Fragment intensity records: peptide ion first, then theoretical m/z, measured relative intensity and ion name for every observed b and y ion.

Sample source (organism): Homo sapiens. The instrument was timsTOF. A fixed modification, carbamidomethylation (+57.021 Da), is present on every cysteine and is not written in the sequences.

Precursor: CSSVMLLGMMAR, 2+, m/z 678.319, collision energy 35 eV
[246.156, 25] [y2]
[248.070, 28] [b2]
[335.102, 22] [b3]
[377.197, 25] [y3]
[434.170, 46] [b4]
[508.237, 38] [y4]
[565.211, 18] [b5]
[565.258, 100] [y5]
[678.295, 22] [b6]
[678.343, 82] [y6]
[791.379, 41] [b7]
[791.427, 30] [y7]
[922.467, 14] [y8]
[1021.536, 52] [y9]
[1108.568, 51] [y10]
[1195.600, 24] [y11]

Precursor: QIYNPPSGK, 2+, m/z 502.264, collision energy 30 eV
[242.150, 15] [b2]
[291.166, 20] [y3]
[388.219, 17] [y4]
[405.213, 16] [b3]
[485.272, 100] [y5]
[519.256, 8] [b4]
[599.315, 26] [y6]
[616.309, 13] [b5]
[713.362, 12] [b6]
[762.378, 19] [y7]
[875.462, 10] [y8]

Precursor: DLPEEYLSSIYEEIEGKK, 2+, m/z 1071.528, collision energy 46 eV
[455.214, 50] [b4]
[461.272, 52] [y4]
[574.356, 50] [y5]
[584.256, 44] [b5]
[747.320, 74] [b6]
[832.441, 56] [y7]
[860.404, 44] [b7]
[947.436, 48] [b8]
[995.504, 100] [y8]
[1034.468, 42] [b9]
[1108.589, 33] [y9]
[1195.620, 62] [y10]
[1282.652, 41] [y11]
[1395.737, 41] [y12]

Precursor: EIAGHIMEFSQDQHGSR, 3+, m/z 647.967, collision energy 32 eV
[243.134, 44] [b2]
[314.171, 44] [b3]
[319.172, 54] [y3]
[350.162, 80] [y6++]
[414.191, 73] [y7++]
[456.231, 100] [y4]
[457.707, 90] [y8++]
[508.251, 32] [b5]
[531.242, 50] [y9++]
[584.290, 47] [y5]
[595.763, 40] [y10++]
[621.336, 37] [b6]
[661.283, 57] [y11++]
[699.317, 42] [y6]
[717.825, 55] [y12++]
[752.376, 48] [b7]
[786.355, 56] [y13++]
[814.865, 36] [y14++]
[827.375, 85] [y7]
[850.384, 44] [y15++]
[881.419, 47] [b8]
[914.407, 29] [y8]
[1028.487, 27] [b9]
[1061.476, 58] [y9]
[1190.518, 26] [y10]
[1321.559, 46] [y11]
[1358.604, 33] [b12]
[1434.643, 45] [y12]

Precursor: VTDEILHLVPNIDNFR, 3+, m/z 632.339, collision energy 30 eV
[404.714, 38] [b7++]
[436.230, 25] [y3]
[438.222, 28] [y7++]
[445.193, 24] [b4]
[461.256, 21] [b8++]
[544.298, 20] [y9++]
[551.257, 18] [y4]
[558.277, 10] [b5]
[612.828, 23] [y10++]
[664.341, 14] [y5]
[669.370, 10] [y11++]
[671.361, 14] [b6]
[778.384, 17] [y6]
[790.433, 18] [y13++]
[808.420, 13] [b7]
[847.947, 86] [y14++]
[875.437, 100] [y7]
[898.471, 37] [y15++]
[921.504, 20] [b8]
[974.505, 9] [y8]
[1020.572, 41] [b9]
[1087.589, 9] [y9]
[1224.648, 15] [y10]

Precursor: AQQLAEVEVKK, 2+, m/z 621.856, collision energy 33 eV
[275.208, 12] [y2]
[328.162, 44] [b3]
[374.276, 19] [y3]
[441.246, 47] [b4]
[503.319, 27] [y4]
[512.283, 30] [b5]
[602.387, 36] [y5]
[641.325, 28] [b6]
[731.430, 14] [y6]
[740.394, 24] [b7]
[802.467, 100] [y7]
[869.436, 27] [b8]
[915.551, 60] [y8]
[968.505, 23] [b9]
[1043.609, 61] [y9]
[1096.600, 10] [b10]